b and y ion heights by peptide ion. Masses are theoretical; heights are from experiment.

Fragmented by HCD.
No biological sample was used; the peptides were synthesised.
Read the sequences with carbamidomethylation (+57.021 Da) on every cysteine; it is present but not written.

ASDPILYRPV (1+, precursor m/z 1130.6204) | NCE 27
972.55/0.008 <y8+>
916.49/0.066 <b8+>
857.52/1.000 <y7+>
760.39/0.023 <b7+>
647.39/0.008 <y5+>
597.32/0.016 <b6+>
534.30/0.007 <y4+>
484.24/0.014 <b5+>
371.24/0.009 <y3+>
371.16/0.006 <b4+>
215.14/0.011 <y2+>

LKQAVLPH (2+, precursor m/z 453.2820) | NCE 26
792.47/0.046 <y7+>
750.49/0.066 <b7+>
664.38/1.000 <y6+>
653.43/0.186 <b6+>
540.35/0.144 <b5+>
536.32/0.389 <y5+>
465.28/0.123 <y4+>
441.28/0.060 <b4+>
396.74/0.511 <y7++>
375.75/0.007 <b7++>
370.24/0.243 <b3+>
366.21/0.254 <y3+>
332.69/0.043 <y6++>
253.13/0.919 <y2+>
242.19/0.541 <b2+>
156.08/0.246 <y1+>

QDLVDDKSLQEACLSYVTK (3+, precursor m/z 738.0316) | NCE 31
1398.69/0.464 <y12+>
1198.58/0.617 <y10+>
1070.52/0.732 <y9+>
1014.51/0.243 <b9+>
941.48/0.901 <y8+>
878.92/0.503 <y15++>
870.44/1.000 <y7+>
821.41/0.414 <y14++>
763.90/0.372 <y13++>
710.41/0.670 <y6+>
597.32/0.939 <y5+>
571.27/0.179 <b5+>
510.29/0.418 <y4+>
347.23/0.510 <y3+>
248.16/0.812 <y2+>
244.09/0.473 <b2+>
147.11/0.807 <y1+>

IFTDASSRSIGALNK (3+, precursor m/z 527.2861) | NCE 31
1218.64/0.007 <y12+>
1206.61/0.020 <b12+>
1103.62/0.008 <y11+>
1032.58/0.016 <y10+>
965.47/0.011 <b9+>
945.55/0.005 <y9+>
733.88/0.438 <y14++>
717.37/0.008 <b14++>
702.41/0.009 <y7+>
660.35/1.000 <b13++>
660.35/1.000 <y13++>
635.30/0.006 <b6+>
615.38/0.005 <y6+>
609.83/0.146 <y12++>
552.31/0.196 <y11++>
516.79/0.034 <y10++>
502.30/0.035 <y5+>
483.24/0.042 <b9++>
473.28/0.006 <y9++>
445.28/0.011 <y4+>
374.24/0.025 <y3+>
362.21/0.009 <b3+>
261.16/0.212 <b2+>
261.16/0.212 <y2+>
147.11/0.059 <y1+>

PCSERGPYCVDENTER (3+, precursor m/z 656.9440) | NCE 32
1339.56/0.030 <y11+>
1185.48/0.017 <y9+>
1107.43/0.021 <b9+>
1022.42/0.105 <y8+>
947.40/0.062 <b8+>
936.39/1.000 <y15++>
862.39/0.185 <y7+>
856.37/0.683 <y14++>
812.85/0.073 <y13++>
782.81/0.018 <b13++>
763.32/0.337 <y6+>
748.33/0.059 <y12++>
670.28/0.013 <y11++>
661.27/0.075 <b11++>
648.29/0.231 <y5+>
630.27/0.032 <b5+>
603.76/0.022 <b10++>
554.22/0.156 <b9++>
519.25/0.110 <y4+>
474.21/0.061 <b8++>
405.21/0.030 <y3+>
392.67/0.015 <b7++>
344.15/0.043 <b6++>
315.64/0.018 <b5++>
258.09/0.153 <b2+>
175.12/0.102 <y1+>

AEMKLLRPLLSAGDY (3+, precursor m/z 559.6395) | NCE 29
1252.74/0.003 <b11+>
1165.71/0.031 <b10+>
1052.63/0.019 <b9+>
842.49/0.063 <b7+>
748.42/1.000 <b14++>
738.92/0.005 <y13++>
690.91/0.203 <b13++>
686.39/0.032 <b6+>
673.40/0.004 <y12++>
662.39/0.143 <b12++>
626.88/0.184 <b11++>
583.36/0.174 <b10++>
573.31/0.070 <b5+>
526.82/0.062 <b9++>
512.20/0.008 <y5+>
470.28/0.007 <b8++>
460.22/0.026 <b4+>
425.17/0.008 <y4+>
421.75/0.027 <b7++>
354.13/0.020 <y3+>
332.13/0.037 <b3+>
297.11/0.193 <y2+>
201.09/0.117 <b2+>
182.08/0.933 <y1+>

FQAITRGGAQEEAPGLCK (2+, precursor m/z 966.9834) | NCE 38
1657.83/0.025 <y16+>
1513.74/0.093 <b15+>
1359.67/0.409 <b13+>
1288.63/0.735 <b12+>
1216.56/0.034 <y12+>
1159.59/0.209 <b11+>
1030.54/0.071 <b10+>
902.48/0.086 <b9+>
774.38/0.027 <y7+>
717.40/0.108 <b6+>
680.34/0.020 <b13++>
645.34/0.162 <y6+>
580.30/0.032 <b11++>
574.30/1.000 <y5+>
515.78/0.020 <b10++>
477.25/0.127 <y4+>
460.26/0.026 <b4+>
420.23/0.113 <y3+>
347.17/0.211 <b3+>
307.14/0.929 <y2+>
276.13/0.388 <b2+>
147.11/0.131 <y1+>